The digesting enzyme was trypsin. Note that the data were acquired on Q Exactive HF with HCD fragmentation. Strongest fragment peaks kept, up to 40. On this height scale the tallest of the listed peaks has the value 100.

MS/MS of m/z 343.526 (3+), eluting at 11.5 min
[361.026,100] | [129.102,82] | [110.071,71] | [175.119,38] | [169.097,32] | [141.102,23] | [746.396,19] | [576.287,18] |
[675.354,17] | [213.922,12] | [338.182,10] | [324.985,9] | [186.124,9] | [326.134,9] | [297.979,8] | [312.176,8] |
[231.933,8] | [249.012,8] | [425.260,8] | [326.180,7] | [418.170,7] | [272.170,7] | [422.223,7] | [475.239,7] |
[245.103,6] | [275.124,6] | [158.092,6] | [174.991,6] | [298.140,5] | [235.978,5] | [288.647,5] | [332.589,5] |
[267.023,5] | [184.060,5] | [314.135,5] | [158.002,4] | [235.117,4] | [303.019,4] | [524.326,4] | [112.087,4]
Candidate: GKPAVTHYR
Certainty: 0.99
Measured neutral mass: 1027.556 Da
Termini: one end was not made by the enzyme
Order taken from the database: G1-K2
Peaks accounted for: H immonium (110.071), R-NH3 immonium (112.087), y1-NH3 (158.092), b2-NH3 (169.097), y1 (175.119), b2 (186.124), y4++ (288.647), y2 (338.182), y7++ (422.223), y3 (475.239), y4 (576.287), y5 (675.354), y6 (746.396)